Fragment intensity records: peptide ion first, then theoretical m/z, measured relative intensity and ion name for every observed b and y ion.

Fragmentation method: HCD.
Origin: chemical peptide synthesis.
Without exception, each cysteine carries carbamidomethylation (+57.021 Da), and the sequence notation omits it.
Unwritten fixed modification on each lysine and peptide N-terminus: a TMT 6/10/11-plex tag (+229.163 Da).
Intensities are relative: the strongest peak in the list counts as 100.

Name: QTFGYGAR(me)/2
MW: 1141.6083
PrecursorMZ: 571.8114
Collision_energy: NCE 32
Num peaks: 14
189.13 100 y1
260.17 2 y2
317.19 6 y3
358.23 65 b1
459.28 23 b2
480.26 4 y4
537.28 15 y5
606.34 15 b3
663.37 25 b4
684.35 15 y6
785.39 34 y7
826.43 14 b5
883.45 28 b6
954.49 28 b7

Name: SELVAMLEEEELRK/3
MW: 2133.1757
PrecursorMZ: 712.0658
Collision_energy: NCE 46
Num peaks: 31
266.69 3 y2²⁺
317.20 30 b1
323.23 19 y3²⁺
376.28 65 y1
387.76 6 y4²⁺
446.24 100 b2
452.28 10 y5²⁺
516.80 7 y6²⁺
559.33 96 b3
581.32 2 y7²⁺
637.86 1 y8²⁺
645.46 13 y3
658.40 80 b4
703.38 2 y9²⁺
729.43 99 b5
738.90 4 y10²⁺
774.50 5 y4
788.43 3 y11²⁺
844.98 1 y12²⁺
860.47 34 b6
879.96 1 b13²⁺
903.55 6 y5
973.56 7 b7
1032.59 6 y6
1102.60 6 b8
1161.63 7 y7
1231.64 2 b9
1274.72 7 y8
1405.76 6 y9
1476.79 12 y10
1575.86 3 y11

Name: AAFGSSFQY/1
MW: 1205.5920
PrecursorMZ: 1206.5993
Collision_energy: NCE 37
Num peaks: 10
182.08 1 y1
301.21 86 b1
310.14 2 y2
372.24 100 b2
519.31 49 b3
576.33 49 b4
663.37 48 b5
750.40 38 b6
897.47 11 b7
1025.53 6 b8

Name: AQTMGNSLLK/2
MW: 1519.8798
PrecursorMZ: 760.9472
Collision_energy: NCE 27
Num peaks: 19
301.21 58 b1
376.28 100 y1
429.27 46 b2
489.36 35 y2
530.31 31 b3
546.82 12 y8²⁺
602.44 12 y3
661.35 31 b4
689.48 27 y4
718.38 12 b5
803.52 12 y5
832.42 15 b6
860.54 35 y6
919.45 12 b7
991.58 15 y7
1032.53 19 b8
1092.63 23 y8
1145.62 23 b9
1220.69 15 y9

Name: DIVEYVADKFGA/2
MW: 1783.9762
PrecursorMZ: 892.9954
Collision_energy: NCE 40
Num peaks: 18
345.20 76 b1
458.28 100 b2
557.35 33 b3
651.40 47 y4
686.39 57 b4
746.43 4 b9²⁺
766.43 12 y5
819.96 5 b10²⁺
837.47 16 y6
848.47 6 b11²⁺
849.46 36 b5
936.54 8 y7
948.52 14 b6
1019.56 4 b7
1099.60 6 y8
1134.59 12 b8
1228.64 8 y9
1327.71 5 y10

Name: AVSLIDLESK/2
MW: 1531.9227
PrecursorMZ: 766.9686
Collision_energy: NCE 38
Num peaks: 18
301.21 100 b1
376.28 34 y1
400.28 57 b2
463.31 51 y2
487.31 43 b3
592.35 16 y3
600.39 32 b4
705.43 35 y4
713.48 17 b5
820.46 21 y5
828.50 37 b6
933.55 13 y6
941.59 7 b7
1046.63 5 y7
1070.63 8 b8
1133.66 9 y8
1157.66 2 b9
1232.73 2 y9

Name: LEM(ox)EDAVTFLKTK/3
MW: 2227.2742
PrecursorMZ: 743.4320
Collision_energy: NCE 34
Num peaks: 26
343.25 54 b1
376.28 55 y1
417.79 19 y3²⁺
472.30 50 b2
474.34 30 y4²⁺
477.32 52 y2
547.87 32 y5²⁺
598.39 43 y6²⁺
619.33 6 b3
647.93 14 y7²⁺
683.45 100 y8²⁺
740.96 24 y9²⁺
748.37 4 b4
805.48 18 y10²⁺
834.58 26 y3
863.40 22 b5
876.49 16 b11²⁺
879.00 6 y11²⁺
927.01 7 b12²⁺
934.44 16 b6
943.52 10 y12²⁺
947.67 14 y4
1033.51 5 b7
1094.73 9 y5
1134.56 3 b8
1195.78 10 y6

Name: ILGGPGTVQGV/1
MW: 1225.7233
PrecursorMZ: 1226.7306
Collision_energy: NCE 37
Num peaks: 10
303.17 7 y3
343.25 100 b1
456.34 50 b2
513.36 43 b3
570.38 52 b4
657.36 8 y7
724.46 23 b6
825.50 39 b7
924.57 11 b8
1052.63 6 b9